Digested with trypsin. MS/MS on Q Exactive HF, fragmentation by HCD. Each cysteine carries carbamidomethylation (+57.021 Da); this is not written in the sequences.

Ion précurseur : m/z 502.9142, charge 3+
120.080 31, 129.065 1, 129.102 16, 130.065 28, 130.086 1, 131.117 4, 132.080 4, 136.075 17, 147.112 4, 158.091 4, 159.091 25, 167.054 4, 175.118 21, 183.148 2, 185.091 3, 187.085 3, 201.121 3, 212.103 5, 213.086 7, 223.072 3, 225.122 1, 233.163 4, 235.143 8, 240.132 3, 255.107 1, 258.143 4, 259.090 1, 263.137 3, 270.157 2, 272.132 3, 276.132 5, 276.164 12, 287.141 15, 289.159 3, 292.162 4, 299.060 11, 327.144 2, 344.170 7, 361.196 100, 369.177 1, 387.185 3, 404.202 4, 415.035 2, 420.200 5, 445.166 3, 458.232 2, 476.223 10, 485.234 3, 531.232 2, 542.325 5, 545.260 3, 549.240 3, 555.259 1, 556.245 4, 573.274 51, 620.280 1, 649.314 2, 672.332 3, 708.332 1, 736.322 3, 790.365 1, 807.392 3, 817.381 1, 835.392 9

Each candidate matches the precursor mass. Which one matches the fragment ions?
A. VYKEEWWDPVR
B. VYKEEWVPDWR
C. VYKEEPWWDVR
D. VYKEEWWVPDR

Candidate B: VYKEEWVPDWR. How many b and y ions does each candidate match? 4 for A, 8 for B, 3 for C and 4 for D.

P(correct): 99%
Matched peaks: 136.08 Imm-Y, 158.09 y_1-NH3, 159.09 Imm-W, 175.12 y_1, 185.09 internal PD-CO, 213.09 internal PD, 235.14 a_2, 240.13 internal KE-H2O, 258.14 internal KE, 259.09 internal EE, 263.14 b_2, 287.14 y_4++, 292.16 internal YK, 344.17 y_2-NH3, 361.20 y_2, 369.18 internal KEE-H2O, 387.19 internal KEE, 445.17 internal EEW, 476.22 y_3, 485.23 y_7-H2O++, 555.26 y_4-H2O, 556.25 y_4-NH3, 573.27 y_4, 649.31 b_5, 817.38 b_6-H2O, 835.39 b_6